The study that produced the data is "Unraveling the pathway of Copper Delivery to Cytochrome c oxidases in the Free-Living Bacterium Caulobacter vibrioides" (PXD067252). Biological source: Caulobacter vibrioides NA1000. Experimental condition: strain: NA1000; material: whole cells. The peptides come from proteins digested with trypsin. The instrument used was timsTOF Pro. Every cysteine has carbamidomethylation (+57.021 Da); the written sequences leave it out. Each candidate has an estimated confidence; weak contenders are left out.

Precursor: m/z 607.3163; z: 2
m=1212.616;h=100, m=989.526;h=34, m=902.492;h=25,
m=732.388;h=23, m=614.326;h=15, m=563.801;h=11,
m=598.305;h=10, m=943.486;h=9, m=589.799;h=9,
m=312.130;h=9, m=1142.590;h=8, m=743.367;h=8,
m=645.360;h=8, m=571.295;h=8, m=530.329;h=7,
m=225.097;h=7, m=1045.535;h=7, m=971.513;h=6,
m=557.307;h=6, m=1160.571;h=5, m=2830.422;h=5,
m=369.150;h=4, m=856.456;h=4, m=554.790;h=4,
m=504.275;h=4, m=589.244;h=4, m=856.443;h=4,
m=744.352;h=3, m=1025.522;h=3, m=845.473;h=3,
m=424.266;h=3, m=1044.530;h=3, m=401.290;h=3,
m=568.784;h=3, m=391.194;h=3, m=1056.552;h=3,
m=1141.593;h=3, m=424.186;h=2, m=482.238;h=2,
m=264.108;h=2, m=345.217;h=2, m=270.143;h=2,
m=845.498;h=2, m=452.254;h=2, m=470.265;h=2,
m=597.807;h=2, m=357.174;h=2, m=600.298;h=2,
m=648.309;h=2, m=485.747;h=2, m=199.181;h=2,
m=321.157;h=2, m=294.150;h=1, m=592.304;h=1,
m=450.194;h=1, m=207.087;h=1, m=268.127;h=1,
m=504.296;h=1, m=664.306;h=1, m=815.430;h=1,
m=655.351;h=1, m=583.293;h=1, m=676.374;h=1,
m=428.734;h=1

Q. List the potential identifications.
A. SHSGISDELLR (99%)

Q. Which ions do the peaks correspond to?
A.
989.53	y9
902.49	y8
732.39	y6
563.80	y10(2+)
598.31	precursor-H2O(2+)
312.13	b3
645.36	y5
530.33	y4
225.10	b2
971.51	y9-H2O
369.15	b4
554.79	y10-H2O(2+)
845.47	y7
401.29	y3
482.24	b5
207.09	b2-H2O
Likely co-fragmented peptide: APTSIEGPDGLR, charge 2, m/z 606.81; its peaks: b3 270.14, b4 357.17, y5 557.31, y6 614.33, y7 743.37, y8 856.46, y9 943.49, y10 1044.53